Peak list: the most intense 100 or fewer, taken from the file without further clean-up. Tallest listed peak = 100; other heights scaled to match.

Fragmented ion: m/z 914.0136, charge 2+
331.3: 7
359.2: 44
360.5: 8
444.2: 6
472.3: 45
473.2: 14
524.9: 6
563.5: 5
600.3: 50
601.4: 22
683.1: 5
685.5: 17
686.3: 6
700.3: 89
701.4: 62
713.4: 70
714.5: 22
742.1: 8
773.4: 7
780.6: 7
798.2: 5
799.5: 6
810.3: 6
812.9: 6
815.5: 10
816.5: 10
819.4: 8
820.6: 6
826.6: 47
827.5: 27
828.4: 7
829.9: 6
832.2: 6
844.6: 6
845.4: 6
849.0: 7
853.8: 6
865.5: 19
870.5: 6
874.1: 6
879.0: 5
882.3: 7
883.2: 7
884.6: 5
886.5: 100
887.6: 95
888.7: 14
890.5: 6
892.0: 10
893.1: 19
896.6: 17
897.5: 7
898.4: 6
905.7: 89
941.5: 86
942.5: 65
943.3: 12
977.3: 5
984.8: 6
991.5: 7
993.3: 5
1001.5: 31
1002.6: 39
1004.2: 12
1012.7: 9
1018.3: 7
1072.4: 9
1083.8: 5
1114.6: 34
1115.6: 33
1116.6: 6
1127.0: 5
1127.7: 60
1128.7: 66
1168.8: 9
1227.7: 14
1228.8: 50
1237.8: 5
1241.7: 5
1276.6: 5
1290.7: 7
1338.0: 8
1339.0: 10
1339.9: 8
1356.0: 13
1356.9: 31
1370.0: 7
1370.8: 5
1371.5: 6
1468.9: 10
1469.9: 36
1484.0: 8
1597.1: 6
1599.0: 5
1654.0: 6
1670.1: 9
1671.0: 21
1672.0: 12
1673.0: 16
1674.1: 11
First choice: (tmt)-EIQLIDADNQILGR (0.99)
Elemental formula: C76[13C]4H136N21[15N]O26; Calculated monoisotopic mass: 1826.0101 Da; Explained intensity: 46%; Backbone bonds with an ion: 9 of 13; Precursor neutral mass: 1826.013 Da; Stretches of unproven order: Q10-R14
Peak assignments: a1 = 331.3 | b1 = 359.2 | b2 = 472.3 | b2 isotope = 473.2 | b3 = 600.3 | b3 isotope = 601.4 | a4 = 685.5 | y6 = 700.3 | b4 = 713.4 | b4 isotope = 714.5 | y7 = 815.5 | b5 = 826.6 | b5 isotope = 827.5 | y8 = 886.5 | b6 = 941.5 | b6 isotope = 942.5 | y9 = 1001.5 | b7 = 1012.7 | y10 = 1114.6 | b8 = 1127.7 | y11 = 1227.7 | b9 = 1241.7 | y13 = 1468.9

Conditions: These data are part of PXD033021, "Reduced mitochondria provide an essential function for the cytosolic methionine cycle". Sample source (organism): Paratrimastix pyriformis. Sample details: material: cells; tmt channels: differential centrifugation subcellular fractions (LOPIT). Protein cleavage by trypsin. The fragmentation method was CID, and the measurements were made on Orbitrap Fusion. Fragment tolerance: 0.5 m/z.